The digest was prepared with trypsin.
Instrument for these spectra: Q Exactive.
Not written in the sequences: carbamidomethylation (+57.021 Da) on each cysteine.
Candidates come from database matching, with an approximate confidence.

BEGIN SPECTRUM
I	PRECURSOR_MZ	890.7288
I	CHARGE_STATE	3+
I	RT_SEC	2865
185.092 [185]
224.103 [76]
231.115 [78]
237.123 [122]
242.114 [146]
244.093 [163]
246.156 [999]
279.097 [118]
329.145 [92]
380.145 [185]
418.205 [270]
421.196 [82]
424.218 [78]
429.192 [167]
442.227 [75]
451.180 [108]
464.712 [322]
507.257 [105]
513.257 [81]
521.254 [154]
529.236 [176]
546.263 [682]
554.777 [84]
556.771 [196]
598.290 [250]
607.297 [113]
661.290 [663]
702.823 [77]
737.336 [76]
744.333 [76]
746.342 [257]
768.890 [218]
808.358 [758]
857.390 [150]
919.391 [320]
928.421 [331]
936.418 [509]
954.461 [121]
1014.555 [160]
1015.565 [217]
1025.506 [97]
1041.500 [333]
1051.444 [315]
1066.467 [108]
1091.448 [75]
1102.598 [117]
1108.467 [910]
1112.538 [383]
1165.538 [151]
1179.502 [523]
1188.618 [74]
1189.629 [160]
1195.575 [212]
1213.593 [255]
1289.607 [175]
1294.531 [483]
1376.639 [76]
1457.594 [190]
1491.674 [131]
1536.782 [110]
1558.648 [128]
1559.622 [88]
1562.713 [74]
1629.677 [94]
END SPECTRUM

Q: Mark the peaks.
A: 246.16 y2 +AR | 418.21 y4 +GD | 546.26 y5 +Q | 661.29 y6 +D | 808.36 y7 +F | 936.42 y8 +Q | 1051.44 y9 +D | 1108.47 y10 +G | 1179.50 y11 +A | 1294.53 y12 +D | 1457.59 y13 +Y | 1558.65 y14 +T | 1629.68 y15 +A | 185.09 b2 +SP | 242.11 b3 +G | 329.15 b4 +S | 442.23 b5 +L | 429.19 b8^2 +YDH | 928.42 b9 +A | 464.71 b9^2 | 1041.50 b10 +L | 521.25 b10^2 | 1112.54 b11 +A | 556.77 b11^2 | 1213.59 b12 +T | 607.30 b12^2 | 1376.64 b13 +Y | 1491.67 b14 +D | 746.34 b14^2 | 1562.71 b15 +A | 529.24 y5-NH3 | 919.39 y8-NH3 | 1091.45 y10-NH3 | 224.10 b3-H2O | 424.22 b5-H2O | 1195.58 b12-H2O | 598.29 b12-H2O^2 | 737.34 b14-H2O^2 | 244.09 DQ internal | 279.10 YD internal | 380.15 TYD internal | 451.18 ATYD internal

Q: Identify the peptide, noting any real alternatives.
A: SPGSLYDHALATYDAGDQFDQGDAR
Probability: 0.99

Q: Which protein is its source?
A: Argininosuccinate synthase (argG, Q0RFB2), residues 354 to 378.

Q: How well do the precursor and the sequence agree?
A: +0.6 ppm, based on a calculated m/z of 890.7283.